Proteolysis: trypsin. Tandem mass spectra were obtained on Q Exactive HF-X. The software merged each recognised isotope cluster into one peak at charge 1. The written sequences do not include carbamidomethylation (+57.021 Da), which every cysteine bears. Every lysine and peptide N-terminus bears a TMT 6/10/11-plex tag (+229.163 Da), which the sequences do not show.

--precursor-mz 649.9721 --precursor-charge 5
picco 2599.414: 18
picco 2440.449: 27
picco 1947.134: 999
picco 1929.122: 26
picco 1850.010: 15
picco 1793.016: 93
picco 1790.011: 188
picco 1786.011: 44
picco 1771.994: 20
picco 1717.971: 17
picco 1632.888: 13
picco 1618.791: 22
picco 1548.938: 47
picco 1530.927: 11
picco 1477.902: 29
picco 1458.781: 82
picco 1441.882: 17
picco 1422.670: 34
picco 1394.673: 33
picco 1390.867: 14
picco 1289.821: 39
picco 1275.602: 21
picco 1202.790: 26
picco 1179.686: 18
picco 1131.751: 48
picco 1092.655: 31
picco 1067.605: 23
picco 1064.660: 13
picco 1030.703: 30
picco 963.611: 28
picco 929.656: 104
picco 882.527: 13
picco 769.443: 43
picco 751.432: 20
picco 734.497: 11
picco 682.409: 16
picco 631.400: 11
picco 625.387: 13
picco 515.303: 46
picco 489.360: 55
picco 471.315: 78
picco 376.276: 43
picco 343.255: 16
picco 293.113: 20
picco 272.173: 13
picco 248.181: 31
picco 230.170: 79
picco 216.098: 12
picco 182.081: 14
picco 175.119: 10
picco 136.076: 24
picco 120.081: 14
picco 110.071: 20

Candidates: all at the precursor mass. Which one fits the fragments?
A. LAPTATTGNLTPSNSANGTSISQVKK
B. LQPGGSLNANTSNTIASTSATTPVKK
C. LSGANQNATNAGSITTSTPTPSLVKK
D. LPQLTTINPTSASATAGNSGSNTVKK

B. Ion matches (b and y): 2 for A, 16 for B, 2 for C and 2 for D.

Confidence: firm
Labelled peaks:
376.276	y1
929.656	y4
1030.703	y5
1131.751	y6
1202.790	y7
1289.821	y8
1390.867	y9
1477.902	y10
1548.938	y11
343.255	b1
471.315	b2
625.387	b4
682.409	b5
769.443	b6
882.527	b7
1067.605	b9
1530.927	y11-18
1947.134	y15-17
751.432	b6-18
216.098	internal NT
230.170	intact tag